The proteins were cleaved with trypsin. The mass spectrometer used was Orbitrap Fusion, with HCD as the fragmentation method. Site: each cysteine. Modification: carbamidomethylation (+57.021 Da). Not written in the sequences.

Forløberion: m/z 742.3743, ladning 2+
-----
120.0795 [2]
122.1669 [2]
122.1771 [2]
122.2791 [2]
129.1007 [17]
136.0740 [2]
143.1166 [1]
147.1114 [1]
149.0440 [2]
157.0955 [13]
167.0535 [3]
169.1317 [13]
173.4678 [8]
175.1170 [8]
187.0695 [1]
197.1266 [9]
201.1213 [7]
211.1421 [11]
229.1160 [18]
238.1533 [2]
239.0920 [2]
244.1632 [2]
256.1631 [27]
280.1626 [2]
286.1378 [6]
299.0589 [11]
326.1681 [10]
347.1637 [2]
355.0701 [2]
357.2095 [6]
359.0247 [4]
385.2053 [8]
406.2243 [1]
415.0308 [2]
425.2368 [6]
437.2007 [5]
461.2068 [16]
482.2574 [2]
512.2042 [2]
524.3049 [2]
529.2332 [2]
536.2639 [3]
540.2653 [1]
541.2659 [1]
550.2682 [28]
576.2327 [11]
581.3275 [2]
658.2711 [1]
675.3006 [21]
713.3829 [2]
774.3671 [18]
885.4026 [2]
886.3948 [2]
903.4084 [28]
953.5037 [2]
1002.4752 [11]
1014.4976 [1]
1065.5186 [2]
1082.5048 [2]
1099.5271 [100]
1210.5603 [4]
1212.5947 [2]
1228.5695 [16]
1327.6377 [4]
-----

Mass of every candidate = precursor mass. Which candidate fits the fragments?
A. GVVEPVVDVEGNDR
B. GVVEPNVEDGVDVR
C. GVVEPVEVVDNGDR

Candidate C, GVVEPVEVVDNGDR.

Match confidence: 0.99
Explained peaks:
1099.5271,y10
550.2682,y10++
903.4084,y8
256.1631,b3
675.3006,y6
774.3671,y7
229.1160,int VE
129.1007,a2
1228.5695,y11
461.2068,y4
157.0955,b2
169.1317,int PV-CO
576.2327,y5
1002.4752,y9
326.1681,int VEP
197.1266,int PV
175.1170,y1
385.2053,b4
201.1213,int VE-CO
425.2368,int VVEP
357.2095,a4
1210.5603,y11-H2O
1327.6377,y12
1082.5048,y10-NH3
524.3049,int PVEVV
347.1637,y3
238.1533,b3-H2O
482.2574,b5
885.4026,y8-H2O
581.3275,b6
541.2659,y10-H2O++
658.2711,y6-NH3